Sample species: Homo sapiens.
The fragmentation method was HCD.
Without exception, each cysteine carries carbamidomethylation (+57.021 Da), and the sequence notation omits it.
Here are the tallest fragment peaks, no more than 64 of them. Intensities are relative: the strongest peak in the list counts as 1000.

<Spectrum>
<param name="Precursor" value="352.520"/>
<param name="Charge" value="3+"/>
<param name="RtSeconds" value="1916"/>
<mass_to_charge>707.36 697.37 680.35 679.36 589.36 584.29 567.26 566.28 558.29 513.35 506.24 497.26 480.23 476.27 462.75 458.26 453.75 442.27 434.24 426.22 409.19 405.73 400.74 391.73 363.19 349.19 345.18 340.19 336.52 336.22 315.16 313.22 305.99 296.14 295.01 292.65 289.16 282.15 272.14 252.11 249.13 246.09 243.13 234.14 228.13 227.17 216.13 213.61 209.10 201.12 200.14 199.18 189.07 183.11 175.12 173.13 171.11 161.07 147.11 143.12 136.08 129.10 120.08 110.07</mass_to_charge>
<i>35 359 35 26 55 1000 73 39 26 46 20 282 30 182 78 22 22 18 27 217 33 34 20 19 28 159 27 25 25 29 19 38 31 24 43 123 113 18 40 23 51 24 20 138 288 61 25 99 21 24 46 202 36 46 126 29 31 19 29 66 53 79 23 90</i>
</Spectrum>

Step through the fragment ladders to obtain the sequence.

The neutral mass is 1054.538 Da for the 3+ precursor at m/z 352.520.

y ions: C-terminus first, starting mass water plus a proton (19.018):
y1 175.12: +156.10 = R
y2 289.16: +114.04 = N
y3 426.22: +137.06 = H
y4 497.26: +71.04 = A
y5 584.29: +87.03 = S
y6 697.37: +113.08 = L/I
Subtracting the last y ion from MH+: 358.18 = a gap of unknown composition

b series, reading in from the N-terminus, initial value a proton (1.007):
b2 189.07: +188.06 = possibly G + M, or S + T
b3 246.09: +57.02 = G

From b 246.09, y 697.37 and the neutral mass: 113.09 = L/I

Partial sequence: <gap 188.06>GLLSAHNR. Mass does not tell L from I, so L stands for either.

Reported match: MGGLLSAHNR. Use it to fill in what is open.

MG accounts for the 188.06 gap (calc. 188.062).
The peptide's calculated mass is 1054.534 Da.

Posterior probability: 0.99
Annotated peaks: [(110.07, "imm. H"), (143.12, "int. GL-CO"), (161.07, "a2+"), (171.11, "int. GL"), (173.13, "int. LS-CO"), (175.12, "y1+"), (183.11, "int. LS-H2O"), (189.07, "b2+"), (199.18, "int. LL-CO"), (201.12, "int. LS"), (209.10, "int. AH"), (213.61, "y3++"), (227.17, "int. LL"), (228.13, "int. GGL"), (246.09, "b3+"), (249.13, "y4++"), (252.11, "int. HN"), (272.14, "y2-NH3+"), (289.16, "y2+"), (292.65, "y5++"), (296.14, "int. SAH"), (340.19, "y6-H2O++"), (349.19, "y6++"), (405.73, "y7++"), (409.19, "y3-NH3+"), (426.22, "y3+"), (434.24, "y8++"), (453.75, "y9-H2O++"), (462.75, "y9++"), (480.23, "y4-NH3+"), (497.26, "y4+"), (566.28, "y5-H2O+"), (567.26, "y5-NH3+"), (584.29, "y5+"), (679.36, "y6-H2O+"), (680.35, "y6-NH3+"), (697.37, "y6+")]